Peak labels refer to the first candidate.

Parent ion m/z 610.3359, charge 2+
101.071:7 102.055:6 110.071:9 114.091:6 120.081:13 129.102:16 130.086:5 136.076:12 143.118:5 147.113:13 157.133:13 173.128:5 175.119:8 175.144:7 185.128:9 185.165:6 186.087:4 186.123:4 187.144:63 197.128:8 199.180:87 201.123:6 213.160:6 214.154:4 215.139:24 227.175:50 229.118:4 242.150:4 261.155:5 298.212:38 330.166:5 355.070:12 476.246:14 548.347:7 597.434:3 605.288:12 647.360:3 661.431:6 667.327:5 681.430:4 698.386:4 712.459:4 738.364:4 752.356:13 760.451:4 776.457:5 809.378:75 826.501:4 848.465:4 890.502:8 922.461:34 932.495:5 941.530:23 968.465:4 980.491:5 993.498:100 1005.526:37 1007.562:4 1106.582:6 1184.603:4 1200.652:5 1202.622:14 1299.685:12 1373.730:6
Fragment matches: 102.055 E immonium | 120.081 F immonium | 129.102 y1-H2O | 130.086 y1-NH3 | 147.113 y1 | 157.133 int. IA-CO | 185.128 int. IA | 186.087 int. AN | 199.180 a2 | 227.175 b2 | 242.150 int. ALG | 261.155 y2 | 298.212 b3 | 476.246 y5 | 605.288 y6 | 752.356 y7 | 809.378 y8 | 922.461 y9 | 993.498 y10 | 1106.582 y11
Putative IDs:
  LIALGFEGSANK, 50%
  LLALGFEGSANK, 50%

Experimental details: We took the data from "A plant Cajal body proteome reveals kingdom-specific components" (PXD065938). The analysed material came from Nicotiana benthamiana. Experimental condition: material: leaf nuclear fractions and isolated Cajal bodies; extract: fluorescence-activated sorted nuclei and particles, crosslink reversed; method: label-free, Orbitrap Exploris 480, top20 HCD; pooled peak list. enzyme=trypsin. Fragment peaks have been charge-reduced to 1+ wherever their charge could be determined.